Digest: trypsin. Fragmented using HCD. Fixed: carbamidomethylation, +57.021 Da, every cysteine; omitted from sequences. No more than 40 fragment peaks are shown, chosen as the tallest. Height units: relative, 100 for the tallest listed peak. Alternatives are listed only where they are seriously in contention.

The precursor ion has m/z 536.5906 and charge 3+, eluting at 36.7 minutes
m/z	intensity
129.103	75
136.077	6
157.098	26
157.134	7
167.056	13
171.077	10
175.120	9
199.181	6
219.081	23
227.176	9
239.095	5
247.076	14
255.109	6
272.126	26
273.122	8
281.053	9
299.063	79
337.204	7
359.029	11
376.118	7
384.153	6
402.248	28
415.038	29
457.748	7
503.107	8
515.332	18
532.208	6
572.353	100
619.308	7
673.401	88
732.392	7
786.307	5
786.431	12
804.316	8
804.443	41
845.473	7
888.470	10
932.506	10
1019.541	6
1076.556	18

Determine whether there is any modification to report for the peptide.
No, none to report.

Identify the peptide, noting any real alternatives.
GVDMEGSQMTGINLR
Estimated confidence: 99%

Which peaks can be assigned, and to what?
572.353: y5 | 673.401: y6 | 129.103: a2 | 804.443: y7 | 402.248: y3 | 157.098: b2 | 272.126: b3 | 219.081: DM-CO internal | 515.332: y4 | 1076.556: y10 | 247.076: DM internal | 786.431: y7-H2O | 932.506: y8 | 175.120: y1 | 273.122: GSQ internal | 804.316: b8 | 457.748: y8-H2O²⁺ | 376.118: DME internal | 337.204: y6²⁺ | 255.109: GSQ-H2O internal | 532.208: b5 | 1019.541: y9 | 786.307: b8-H2O

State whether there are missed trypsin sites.
No site was missed.

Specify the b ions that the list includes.
b2, b3, b5 and b8.

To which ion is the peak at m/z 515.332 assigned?
The ion observed at m/z 515.332 is y4. It represents the last 4 residues (INLR), charge 1+.

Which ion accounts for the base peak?
Identity of m/z 572.353: y5 - the last 5 residues (GINLR), charge 1+.